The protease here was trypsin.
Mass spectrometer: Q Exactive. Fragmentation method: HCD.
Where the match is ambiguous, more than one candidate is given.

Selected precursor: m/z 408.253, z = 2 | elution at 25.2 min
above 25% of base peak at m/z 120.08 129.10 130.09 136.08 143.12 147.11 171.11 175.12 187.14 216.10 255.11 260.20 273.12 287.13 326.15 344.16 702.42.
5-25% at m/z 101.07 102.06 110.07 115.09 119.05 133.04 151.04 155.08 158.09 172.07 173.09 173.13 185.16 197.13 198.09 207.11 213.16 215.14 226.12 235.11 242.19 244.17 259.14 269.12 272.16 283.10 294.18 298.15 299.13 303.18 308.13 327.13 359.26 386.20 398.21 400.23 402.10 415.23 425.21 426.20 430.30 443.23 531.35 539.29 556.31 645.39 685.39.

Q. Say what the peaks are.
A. 147.11 [y1 +K], 260.20 [y2 +I], 359.26 [y3 +V], 430.30 [y4 +A], 531.35 [y5 +T], 645.39 [y6 +N], 702.42 [y7 +G], 171.11 [b2 +LG], 386.20 [b4 +NT], 556.31 [b6 +AV], 129.10 [y1-H2O], 130.09 [y1-NH3], 242.19 [y2-H2O], 685.39 [y7-NH3], 539.29 [b6-NH3], 143.12 [a2], 255.11 [internal GNT-H2O], 269.12 [internal NTA-H2O], 272.16 [internal TAV], 273.12 [internal GNT], 287.13 [internal NTA], 344.16 [internal GNTA]

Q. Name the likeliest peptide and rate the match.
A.
#1 LGNTAVIK: 99%

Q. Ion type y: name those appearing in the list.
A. y1, y2, y3, y4, y5, y6 and y7.

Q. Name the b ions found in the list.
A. b2, b4 and b6.

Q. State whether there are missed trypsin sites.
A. It has none.

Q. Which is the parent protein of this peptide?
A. Trans-1,2-dihydrobenzene-1,2-diol dehydrogenase (Dmel\CG3609, Q9VQB4), residues 235 to 242.